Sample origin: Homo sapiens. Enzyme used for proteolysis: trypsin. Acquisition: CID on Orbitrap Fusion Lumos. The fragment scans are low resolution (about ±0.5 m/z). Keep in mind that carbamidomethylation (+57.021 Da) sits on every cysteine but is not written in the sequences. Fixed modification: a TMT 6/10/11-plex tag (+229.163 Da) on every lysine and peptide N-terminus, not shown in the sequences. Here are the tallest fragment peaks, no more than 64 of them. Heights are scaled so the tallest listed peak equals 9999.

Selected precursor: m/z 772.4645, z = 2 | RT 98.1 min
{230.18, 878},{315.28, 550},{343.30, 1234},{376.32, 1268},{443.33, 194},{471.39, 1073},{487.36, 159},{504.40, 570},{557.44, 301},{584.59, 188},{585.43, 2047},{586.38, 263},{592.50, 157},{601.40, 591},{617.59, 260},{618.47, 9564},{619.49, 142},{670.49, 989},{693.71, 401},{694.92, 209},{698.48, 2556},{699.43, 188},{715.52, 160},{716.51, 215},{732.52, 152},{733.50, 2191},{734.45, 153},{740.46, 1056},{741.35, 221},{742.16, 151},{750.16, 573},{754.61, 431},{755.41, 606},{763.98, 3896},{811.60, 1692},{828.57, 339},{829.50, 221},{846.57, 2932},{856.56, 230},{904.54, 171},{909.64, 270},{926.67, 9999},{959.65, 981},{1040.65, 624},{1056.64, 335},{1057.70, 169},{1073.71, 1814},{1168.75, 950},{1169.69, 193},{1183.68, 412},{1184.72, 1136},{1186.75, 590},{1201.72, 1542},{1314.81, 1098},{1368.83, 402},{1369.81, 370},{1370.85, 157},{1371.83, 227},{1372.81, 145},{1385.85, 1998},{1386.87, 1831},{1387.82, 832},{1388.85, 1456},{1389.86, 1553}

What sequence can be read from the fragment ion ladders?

A neutral mass of 1542.914 Da follows from the precursor at m/z 772.4645 with charge 2+.

With water plus a proton (19.018) as the starting point, the y ladder from the C-terminus reads:
y1 376.32: +357.30 = K(+229.16)
y2 504.40: +128.08 = Q
y3 618.47: +114.07 = N
y4 733.50: +115.03 = D
y5 846.57: +113.07 = L/I
y6 959.65: +113.08 = L/I
y7 1073.71: +114.06 = N
y8 1201.72: +128.01 = Q
Delta mass, final y ion to intact peptide (MH+): 342.20 = L/I with the terminal +229.16

The b ladder begins at 1.007 (a proton) and is read from the N-terminus:
b1 343.30: +342.29 = L/I with the terminal +229.16
b2 471.39: +128.09 = Q
b3 585.43: +114.04 = N
b4 698.48: +113.05 = L/I
b5 811.60: +113.12 = L/I
b6 926.67: +115.07 = D
b7 1040.65: +113.98 = N
b8 1168.75: +128.10 = Q
(MH+ - H2O) less the final b ion: 357.16 = K(+229.16)

LQNIIDNQK, calculated mass 1542.914 Da, is the peptide that was matched. The masses do not tell L from I, so that choice is not read from the ladders.

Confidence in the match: 0.99
Labelled peaks: [(376.32, "y1"), (504.40, "y2"), (618.47, "y3"), (733.50, "y4"), (846.57, "y5"), (959.65, "y6"), (1073.71, "y7"), (1201.72, "y8"), (343.30, "b1"), (471.39, "b2"), (585.43, "b3"), (698.48, "b4"), (811.60, "b5"), (926.67, "b6"), (1040.65, "b7"), (1168.75, "b8"), (716.51, "y4-NH3"), (828.57, "y5-H2O"), (1056.64, "y7-NH3"), (1183.68, "y8-H2O"), (1184.72, "y8-NH3"), (909.64, "b6-NH3"), (315.28, "a1"), (557.44, "a3"), (670.49, "a4"), (586.38, "b3 iso1"), (619.49, "y3 iso1"), (699.43, "b4 iso1"), (734.45, "y4 iso1"), (1057.70, "y7-NH3 iso1"), (1169.69, "b8 iso1")]